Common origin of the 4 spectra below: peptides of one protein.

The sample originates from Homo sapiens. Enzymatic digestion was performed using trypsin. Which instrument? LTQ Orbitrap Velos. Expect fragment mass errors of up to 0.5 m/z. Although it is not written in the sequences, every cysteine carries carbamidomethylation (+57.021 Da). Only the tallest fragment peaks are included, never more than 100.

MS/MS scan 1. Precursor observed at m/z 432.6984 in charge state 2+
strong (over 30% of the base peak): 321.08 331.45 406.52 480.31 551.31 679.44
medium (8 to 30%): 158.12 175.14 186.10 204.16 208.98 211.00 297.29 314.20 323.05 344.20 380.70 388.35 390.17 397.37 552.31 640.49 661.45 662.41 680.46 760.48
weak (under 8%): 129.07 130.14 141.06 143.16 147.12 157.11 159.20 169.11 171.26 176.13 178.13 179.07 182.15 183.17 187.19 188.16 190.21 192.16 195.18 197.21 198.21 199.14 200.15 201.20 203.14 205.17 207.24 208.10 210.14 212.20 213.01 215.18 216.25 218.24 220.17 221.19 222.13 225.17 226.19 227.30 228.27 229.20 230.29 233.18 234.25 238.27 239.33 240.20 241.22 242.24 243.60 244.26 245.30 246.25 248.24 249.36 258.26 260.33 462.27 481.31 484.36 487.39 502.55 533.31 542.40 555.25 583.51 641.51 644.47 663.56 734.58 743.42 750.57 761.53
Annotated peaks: 147.12: y1 +K | 204.16: y2 +G | 480.31: y4 +EM(ox) | 551.31: y5 +A | 679.44: y6 +Q | 186.10: b2 +NA | 314.20: b3 +Q | 462.27: y4-H2O | 533.31: y5-H2O | 662.41: y6-NH3 | 169.11: b2-NH3 | 297.29: b3-NH3 | 158.12: a2 | 481.31: y4+i | 552.31: y5+i | 663.56: y6-NH3+i | 680.46: y6+i
Leading candidate: NAQAEM(ox)GK
Reliability: firm
Not ruled out: n/a

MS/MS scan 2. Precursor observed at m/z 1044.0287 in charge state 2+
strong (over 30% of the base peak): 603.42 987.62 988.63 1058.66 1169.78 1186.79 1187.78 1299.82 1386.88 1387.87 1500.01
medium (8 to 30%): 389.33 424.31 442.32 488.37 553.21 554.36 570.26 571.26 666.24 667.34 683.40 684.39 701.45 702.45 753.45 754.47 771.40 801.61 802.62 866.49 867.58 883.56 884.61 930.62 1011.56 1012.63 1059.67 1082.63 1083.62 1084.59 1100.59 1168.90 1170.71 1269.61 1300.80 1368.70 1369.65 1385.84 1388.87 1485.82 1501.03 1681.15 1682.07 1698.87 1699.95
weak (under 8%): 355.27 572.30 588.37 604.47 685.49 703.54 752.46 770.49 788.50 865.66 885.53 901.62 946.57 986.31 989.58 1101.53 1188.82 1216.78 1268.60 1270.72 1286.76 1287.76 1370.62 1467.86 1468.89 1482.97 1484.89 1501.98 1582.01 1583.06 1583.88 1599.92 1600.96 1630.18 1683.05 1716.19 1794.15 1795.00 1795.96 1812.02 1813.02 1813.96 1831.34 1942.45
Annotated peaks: 389.33: y3 +IEK | 488.37: y4 +V | 603.42: y5 +D | 702.45: y6 +V | 801.61: y7 +V | 930.62: y8 +E | 987.62: y9 +G | 1058.66: y10 +A | 1186.79: y11 +Q | 1299.82: y12 +L | 1386.88: y13 +S | 1500.01: y14 +L | 588.37: b5 | 701.45: b6 +L | 788.50: b7 +S | 901.62: b8 +L | 1100.59: b10 +QA | 1286.76: b12 +GE | 1385.84: b13 +V | 1484.89: b14 +V | 1599.92: b15 +D | 1698.87: b16 +V | 1482.97: y14-NH3 | 355.27: b3-NH3 | 442.32: b4-NH3 | 570.26: b5-H2O | 571.26: b5-NH3 | 683.40: b6-H2O | 684.39: b6-NH3 | 770.49: b7-H2O | 771.40: b7-NH3 | 883.56: b8-H2O | 884.61: b8-NH3 | 1011.56: b9-H2O | 1082.63: b10-H2O | 1083.62: b10-NH3 | 1268.60: b12-H2O | 1269.61: b12-NH3 | 1368.70: b13-NH3 | 1467.86: b14-NH3 | 572.30: b5-NH3+i | 604.47: y5+i | 703.54: y6+i | 802.62: y7+i | 885.53: b8-NH3+i | 988.63: y9+i | 1059.67: y10+i | 1084.59: b10-NH3+i | 1101.53: b10+i | 1187.78: y11+i | 1270.72: b12-NH3+i | 1287.76: b12+i | 1300.80: y12+i | 1369.65: b13-NH3+i | 1387.87: y13+i | 1468.89: b14-NH3+i | 1501.03: y14+i | 1600.96: b15+i | 1699.95: b16+i
Leading candidate: QENSELSLQAGEVVDVIEK
Reliability: firm
Not ruled out: n/a

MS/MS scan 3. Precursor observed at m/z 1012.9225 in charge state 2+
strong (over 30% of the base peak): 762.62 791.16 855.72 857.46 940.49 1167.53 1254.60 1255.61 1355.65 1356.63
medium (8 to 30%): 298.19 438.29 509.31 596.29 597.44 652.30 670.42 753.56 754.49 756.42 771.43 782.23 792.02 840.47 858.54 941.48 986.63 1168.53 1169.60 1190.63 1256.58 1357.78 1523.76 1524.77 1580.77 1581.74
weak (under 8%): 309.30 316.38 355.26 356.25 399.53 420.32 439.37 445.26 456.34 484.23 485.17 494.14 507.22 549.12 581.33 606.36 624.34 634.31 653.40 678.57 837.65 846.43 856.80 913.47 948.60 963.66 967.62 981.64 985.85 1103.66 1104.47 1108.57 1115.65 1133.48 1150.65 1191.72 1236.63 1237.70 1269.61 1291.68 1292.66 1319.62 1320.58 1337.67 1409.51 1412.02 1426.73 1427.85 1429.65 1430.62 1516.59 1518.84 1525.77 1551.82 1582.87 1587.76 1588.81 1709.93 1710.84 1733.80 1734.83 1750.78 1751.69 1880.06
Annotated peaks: 438.29: y3 +YQK | 509.31: y4 +A | 596.29: y5 +S | 756.42: y6 +C | 857.46: y7 +T | 1167.53: y9 +YM(ox) | 1254.60: y10 +S | 1355.65: y11 +T | 1426.73: y12 +A | 1523.76: y13 +P | 762.62: y13²⁺ | 1580.77: y14 +G | 791.16: y14²⁺ | 1709.93: y15 +E | 855.72: y15²⁺ | 948.60: y16²⁺ +W | 445.26: b3 +EWE | 670.42: b6 +GPA | 771.43: b7 +T | 1269.61: b11 | 1429.65: b12 +C | 1516.59: b13 +S | 1587.76: b14 +A | 1750.78: b15 +Y | 420.32: y3-H2O | 1236.63: y10-H2O | 1337.67: y11-H2O | 298.19: b2-H2O | 484.23: b4-H2O | 581.33: b5-H2O | 652.30: b6-H2O | 753.56: y13-H2O²⁺ or b7-H2O | 840.47: b8-H2O or y7-NH3 | 439.37: y3+i | 653.40: b6-H2O+i | 1255.61: y10+i | 1356.63: y11+i | 1427.85: y12+i | 1524.77: y13+i | 1581.74: y14+i | 1588.81: b14+i | 1710.84: y15+i | 1751.69: b15+i
Leading candidate: EWEGPATSYM(ox)TCSAYQK
Reliability: firm
Not ruled out: n/a

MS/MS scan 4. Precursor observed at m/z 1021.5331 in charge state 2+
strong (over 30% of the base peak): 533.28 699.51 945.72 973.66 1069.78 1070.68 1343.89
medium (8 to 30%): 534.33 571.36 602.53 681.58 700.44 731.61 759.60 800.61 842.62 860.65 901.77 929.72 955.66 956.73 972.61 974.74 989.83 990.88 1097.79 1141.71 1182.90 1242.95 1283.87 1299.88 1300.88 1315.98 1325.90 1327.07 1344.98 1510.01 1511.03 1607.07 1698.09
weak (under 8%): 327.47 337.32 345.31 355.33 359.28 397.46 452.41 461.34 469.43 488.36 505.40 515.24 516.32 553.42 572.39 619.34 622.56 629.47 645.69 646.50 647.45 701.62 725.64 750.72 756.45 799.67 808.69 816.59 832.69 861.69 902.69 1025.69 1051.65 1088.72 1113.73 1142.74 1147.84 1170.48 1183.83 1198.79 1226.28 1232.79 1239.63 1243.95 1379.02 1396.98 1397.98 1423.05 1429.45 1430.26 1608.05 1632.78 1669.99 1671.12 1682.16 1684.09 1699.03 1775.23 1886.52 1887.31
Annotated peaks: 345.31: y3 +PTK | 602.53: y5 +PC | 699.51: y6 +P | 800.61: y7 +T | 901.77: y8 +T | 972.61: y9 +A | 1069.78: y10 +P | 1182.90: y11 +L | 1283.87: y12 +T | 1396.98: y13 +I | 1510.01: y14 +L | 533.28: b5 | 646.50: b6 +L | 759.60: b7 +I | 860.65: b8 +T | 973.66: b9 +L | 1141.71: b11 +PA | 1242.95: b12 +T | 1343.89: b13 +T | 1698.09: b16 +PPC | 327.47: y3-H2O | 488.36: y4-NH3 | 681.58: y6-H2O | 1051.65: y10-H2O | 1379.02: y13-H2O | 1607.07: y15-H2O | 516.32: b5-NH3 | 629.47: b6-NH3 | 842.62: b8-H2O | 1325.90: b13-H2O | 1423.05: b14-H2O | 731.61: a7 | 832.69: a8 | 945.72: a9 | 955.66: b9-H2O or y9-NH3 | 534.33: b5+i | 647.45: b6+i | 700.44: y6+i | 861.69: b8+i | 902.69: y8+i | 974.74: b9+i | 1142.74: b11+i | 1183.83: y11+i | 1243.95: b12+i | 1327.07: b13-H2O+i | 1344.98: b13+i | 1511.03: y14+i | 1699.03: b16+i
Leading candidate: RSSSDLITLPATTPPCPTK
Reliability: firm
Not ruled out: n/a

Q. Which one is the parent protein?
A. SH3 and PX domain-containing protein 2A (SH3PXD2A, Q5TCZ1).

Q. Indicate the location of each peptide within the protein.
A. QENSELSLQAGEVVDVIEK (180-198), NAQAEMGK (676-683), RSSSDLITLPATTPPCPTK (817-835), EWEGPATSYMTCSAYQK (837-853).

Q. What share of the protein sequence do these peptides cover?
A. The sequence coverage is 63 of 1133 residues, equal to 6%.